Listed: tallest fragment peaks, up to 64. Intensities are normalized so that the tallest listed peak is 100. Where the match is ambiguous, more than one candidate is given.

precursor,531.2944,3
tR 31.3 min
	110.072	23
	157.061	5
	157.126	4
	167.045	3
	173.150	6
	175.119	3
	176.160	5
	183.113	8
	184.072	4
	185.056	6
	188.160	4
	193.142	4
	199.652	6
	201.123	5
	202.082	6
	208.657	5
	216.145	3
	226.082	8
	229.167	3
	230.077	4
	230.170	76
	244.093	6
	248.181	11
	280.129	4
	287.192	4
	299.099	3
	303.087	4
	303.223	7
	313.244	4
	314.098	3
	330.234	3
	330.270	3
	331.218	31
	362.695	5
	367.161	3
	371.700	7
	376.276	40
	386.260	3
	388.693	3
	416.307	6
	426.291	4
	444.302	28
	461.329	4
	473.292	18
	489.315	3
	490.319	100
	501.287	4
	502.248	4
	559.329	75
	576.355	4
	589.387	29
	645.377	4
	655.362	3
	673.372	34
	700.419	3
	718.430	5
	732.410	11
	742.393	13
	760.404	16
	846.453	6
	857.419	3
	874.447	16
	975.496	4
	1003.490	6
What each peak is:
376.276,y1
490.319,y2
589.387,y3
718.430,y4
331.218,b1
444.302,b2
559.329,b3
673.372,b4
760.404,b5
874.447,b6
1003.490,b7
473.292,y2-NH3
700.419,y4-H2O
426.291,b2-H2O
655.362,b4-H2O
742.393,b5-H2O
857.419,b6-NH3
303.223,a1
416.307,a2
645.377,a4
732.410,a5
846.453,a6
975.496,a7
184.072,internal-NS-H2O
202.082,internal-NS
226.082,internal-NE-H2O
230.077,internal-DN
244.093,internal-NE
230.170,whole tag
Match: [TMT6plex]-TIDNSNEVNK[TMT6plex]
Assignment confidence: 99%
Mass error: -0.3 ppm
Share of listed intensity explained: 77%
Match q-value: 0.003

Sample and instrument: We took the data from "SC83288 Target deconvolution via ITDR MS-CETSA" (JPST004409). The specimen is from Plasmodium falciparum. Recorded for this sample: run type: fraction series; material: live cells; treatment: SC83288 dose series and vehicle (DMSO); thermal challenge temperature: 37 °C; TMT channels: 10-point SC83288 concentration range and DMSO; fraction: 8. The digestion used trypsin. These are HCD spectra acquired on Q Exactive.